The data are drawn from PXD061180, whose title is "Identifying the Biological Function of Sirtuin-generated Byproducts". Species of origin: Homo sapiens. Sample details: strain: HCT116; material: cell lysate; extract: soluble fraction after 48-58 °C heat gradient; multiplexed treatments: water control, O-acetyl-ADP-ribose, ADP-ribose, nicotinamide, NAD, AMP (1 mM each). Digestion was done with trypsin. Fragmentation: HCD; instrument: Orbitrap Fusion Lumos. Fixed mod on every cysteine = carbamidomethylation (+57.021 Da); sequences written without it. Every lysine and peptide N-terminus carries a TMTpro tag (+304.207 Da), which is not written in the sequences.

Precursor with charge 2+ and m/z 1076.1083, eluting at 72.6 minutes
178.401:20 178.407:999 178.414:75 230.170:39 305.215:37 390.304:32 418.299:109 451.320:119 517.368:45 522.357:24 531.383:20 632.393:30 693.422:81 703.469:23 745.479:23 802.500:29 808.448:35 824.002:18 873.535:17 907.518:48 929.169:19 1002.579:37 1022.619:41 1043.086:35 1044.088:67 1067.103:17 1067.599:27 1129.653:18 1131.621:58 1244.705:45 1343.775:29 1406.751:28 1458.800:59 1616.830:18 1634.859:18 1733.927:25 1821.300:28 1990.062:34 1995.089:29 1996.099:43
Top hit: LVS[Formyl]IGAEEIVDGNAK
How sure: good, 90%
Runners-up: n/a
Modified residues: formylation on S3 | Theoretical neutral mass: 2150.2080 Da | From protein: Alpha-actinin-4 (ACTN4, O43707) | Species: Homo sapiens
Marked peaks: 305.215 tag ion, 390.304 a1, 418.299 b1, 451.320 y1, 517.368 b2, 522.357 y2, 632.393 b3, 693.422 y4, 745.479 b4, 802.500 b5, 808.448 y5, 873.535 b6, 907.518 y6, 1002.579 b7, 1067.103 prec-H2O(2+), 1067.599 prec-NH3(2+), 1131.621 b8, 1244.705 b9, 1343.775 b10, 1406.751 y11, 1458.800 b11, 1634.859 y13, 1733.927 y14